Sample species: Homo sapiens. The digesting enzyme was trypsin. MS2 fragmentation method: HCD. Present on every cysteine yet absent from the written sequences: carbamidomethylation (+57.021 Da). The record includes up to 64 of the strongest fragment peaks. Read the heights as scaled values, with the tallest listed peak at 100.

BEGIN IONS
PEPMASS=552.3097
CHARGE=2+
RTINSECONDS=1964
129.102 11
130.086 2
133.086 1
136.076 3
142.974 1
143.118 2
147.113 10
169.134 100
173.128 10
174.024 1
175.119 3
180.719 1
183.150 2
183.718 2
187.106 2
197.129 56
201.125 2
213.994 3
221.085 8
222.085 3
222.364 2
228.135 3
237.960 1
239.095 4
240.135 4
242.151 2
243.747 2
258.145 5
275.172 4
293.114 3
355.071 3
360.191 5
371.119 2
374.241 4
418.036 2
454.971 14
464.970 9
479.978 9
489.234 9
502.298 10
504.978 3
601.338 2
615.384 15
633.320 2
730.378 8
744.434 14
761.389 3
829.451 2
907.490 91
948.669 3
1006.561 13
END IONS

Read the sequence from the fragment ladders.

The precursor appears at m/z 552.3097 with charge 2+; its neutral mass is 1102.605 Da.

With water plus a proton (19.018) as the starting point, the y ladder from the C-terminus reads:
y1 147.113: +128.095 = K
y2 275.172: +128.059 = Q
y3 374.241: +99.069 = V
y4 502.298: +128.057 = Q
y5 615.384: +113.086 = L/I
y7 907.490: +292.106 = possibly E + Y (order not shown)
y8 1006.561: +99.071 = V
Mass difference, last y ion to MH+: 97.05 = P

b-ion series, N-terminus onward, starting at 1.007 (a proton):
b2 197.129: +196.122 = possibly P + V (order not shown)
b3 360.191: +163.062 = Y
b4 489.234: +129.043 = E
b6 730.378: +241.144 = possibly L/I + Q (order not shown)
b7 829.451: +99.073 = V
Mass difference, last b ion to MH+ minus H2O: 256.15 = possibly K + Q (order not shown)

The spectrum matches PVYELQVQK, whose calculated mass is 1102.602 Da. Telling L from I takes more than these masses.

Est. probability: 0.99
Fragment annotation: 169.134 is a2+, 907.490 is y7+, 197.129 is b2+, 615.384 is y5+, 1006.561 is y8+, 129.102 is y1-H2O+, 502.298 is y4+, 147.113 is y1+, 489.234 is b4+, 730.378 is b6+, 258.145 is y2-NH3+, 360.191 is b3+, 374.241 is y3+, 275.172 is y2+, 136.076 is immonium Y, 228.135 is int(QV), 293.114 is int(YE), 829.451 is b7+, 130.086 is y1-NH3+, 242.151 is int(LQ)